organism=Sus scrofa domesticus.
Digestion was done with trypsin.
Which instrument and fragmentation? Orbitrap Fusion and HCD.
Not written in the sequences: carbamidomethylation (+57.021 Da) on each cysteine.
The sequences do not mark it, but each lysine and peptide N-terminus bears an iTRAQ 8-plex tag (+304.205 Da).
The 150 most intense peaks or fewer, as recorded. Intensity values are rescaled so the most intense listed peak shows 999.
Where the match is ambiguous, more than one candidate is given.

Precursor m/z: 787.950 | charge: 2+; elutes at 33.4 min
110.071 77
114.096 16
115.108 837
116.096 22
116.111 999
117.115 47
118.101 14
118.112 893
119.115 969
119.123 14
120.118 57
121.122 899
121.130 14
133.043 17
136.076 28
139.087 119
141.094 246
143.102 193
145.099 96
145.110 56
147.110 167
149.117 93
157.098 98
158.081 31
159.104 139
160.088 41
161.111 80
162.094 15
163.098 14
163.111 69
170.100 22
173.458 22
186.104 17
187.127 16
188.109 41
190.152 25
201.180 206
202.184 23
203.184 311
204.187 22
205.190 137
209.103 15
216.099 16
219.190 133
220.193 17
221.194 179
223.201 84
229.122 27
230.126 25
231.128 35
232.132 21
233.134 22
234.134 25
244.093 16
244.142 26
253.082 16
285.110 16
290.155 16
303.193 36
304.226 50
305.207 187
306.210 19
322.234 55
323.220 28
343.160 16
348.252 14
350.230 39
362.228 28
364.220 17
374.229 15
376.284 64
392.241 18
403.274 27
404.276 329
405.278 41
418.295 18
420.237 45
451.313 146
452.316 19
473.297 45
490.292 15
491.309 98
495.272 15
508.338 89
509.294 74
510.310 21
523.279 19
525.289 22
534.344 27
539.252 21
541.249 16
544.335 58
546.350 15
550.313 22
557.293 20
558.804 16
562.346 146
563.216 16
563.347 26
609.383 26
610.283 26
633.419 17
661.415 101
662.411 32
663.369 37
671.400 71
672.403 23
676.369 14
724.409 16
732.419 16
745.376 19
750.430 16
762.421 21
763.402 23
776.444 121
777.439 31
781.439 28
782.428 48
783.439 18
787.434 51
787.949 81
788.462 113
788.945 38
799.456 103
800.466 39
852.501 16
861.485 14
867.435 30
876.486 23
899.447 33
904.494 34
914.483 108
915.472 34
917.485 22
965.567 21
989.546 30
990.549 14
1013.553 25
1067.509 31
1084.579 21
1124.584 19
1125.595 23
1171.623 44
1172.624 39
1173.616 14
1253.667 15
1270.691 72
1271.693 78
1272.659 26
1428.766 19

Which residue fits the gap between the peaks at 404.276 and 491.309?
The gap is 87.033, which matches serine (S), residue mass 87.032.

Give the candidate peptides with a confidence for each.
VSAVN[+0.9840]QYGK
P(correct): 0.99

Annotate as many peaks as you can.
451.313 = y1, 508.338 = y2, 671.400 = y3, 799.456 = y4, 914.483 = y5, 1013.553 = y6, 1084.579 = y7, 1171.623 = y8, 404.276 = b1, 491.309 = b2, 562.346 = b3, 661.415 = b4, 776.444 = b5, 904.494 = b6, 1124.584 = b8, 782.428 = y4-NH3, 473.297 = b2-H2O, 544.335 = b3-H2O, 376.284 = a1, 633.419 = a4, 787.949 = precursor^2, 343.160 = int(VN[+0.9840]Q), 136.076 = imm Y, 115.108 = reporter ion, 116.111 = reporter ion, 117.115 = reporter ion, 118.101 = reporter ion, 118.112 = reporter ion, 119.115 = reporter ion, 119.123 = reporter ion, 120.118 = reporter ion, 121.122 = reporter ion, 405.278 = b1 13C, 452.316 = y1 13C, 563.347 = b3 13C, 672.403 = y3 13C, 783.439 = y4-NH3 13C, 800.466 = y4 13C, 1125.595 = b8 13C, 1172.624 = y8 13C

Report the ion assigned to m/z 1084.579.
The annotation at m/z 1084.579 is y7, which stands for the last 7 residues (AVNQYGK), charge 1+.

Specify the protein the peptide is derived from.
Titin (A0A480SN35), residues 15321 to 15329 (not unique: other genes encoding it, 19).

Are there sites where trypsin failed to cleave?
Missed sites: 0.

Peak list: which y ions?
y1, y2, y3, y4, y5, y6, y7 and y8.